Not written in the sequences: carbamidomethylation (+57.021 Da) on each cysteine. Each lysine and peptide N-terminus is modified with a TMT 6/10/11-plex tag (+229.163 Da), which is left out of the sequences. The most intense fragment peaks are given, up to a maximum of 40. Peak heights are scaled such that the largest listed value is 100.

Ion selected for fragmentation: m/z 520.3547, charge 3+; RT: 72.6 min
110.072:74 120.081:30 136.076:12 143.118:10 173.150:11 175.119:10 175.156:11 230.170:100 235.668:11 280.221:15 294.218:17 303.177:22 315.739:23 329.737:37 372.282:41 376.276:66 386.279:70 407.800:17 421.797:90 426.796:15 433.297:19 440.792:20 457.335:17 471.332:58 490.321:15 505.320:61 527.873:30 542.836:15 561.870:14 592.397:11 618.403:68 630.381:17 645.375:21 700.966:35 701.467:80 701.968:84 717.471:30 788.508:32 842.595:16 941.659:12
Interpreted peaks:
m/z 376.28: y1 +K
m/z 505.32: y2 +E
m/z 618.40: y3 +L
m/z 717.47: y4 +V
m/z 788.51: y5 +A
m/z 294.22: b1(2+) +K
m/z 329.74: b2(2+) +A
m/z 386.28: b3(2+) +L
m/z 842.60: b4 +A
m/z 421.80: b4(2+)
m/z 941.66: b5 +V
m/z 471.33: b5(2+)
m/z 527.87: b6(2+) +L
m/z 592.40: b7(2+) +E
m/z 230.17: whole tag
First choice: KALAVLEK [possible, 50%] / KALAVIEK [possible, 50%]
Neutral mass: 1558.042 Da

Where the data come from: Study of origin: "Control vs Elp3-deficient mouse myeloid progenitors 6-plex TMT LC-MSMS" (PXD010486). The origin of the sample is Mus musculus. The sample: material: bone marrow myeloid progenitor cells (Lineage- Sca1- Kit+); genotypes mixed: control (Elp3 floxed) and Elp3-deficient (Elp3 floxed vav-iCre), 3 each. Enzyme used for proteolysis: trypsin. For these measurements the instrument was Q Exactive.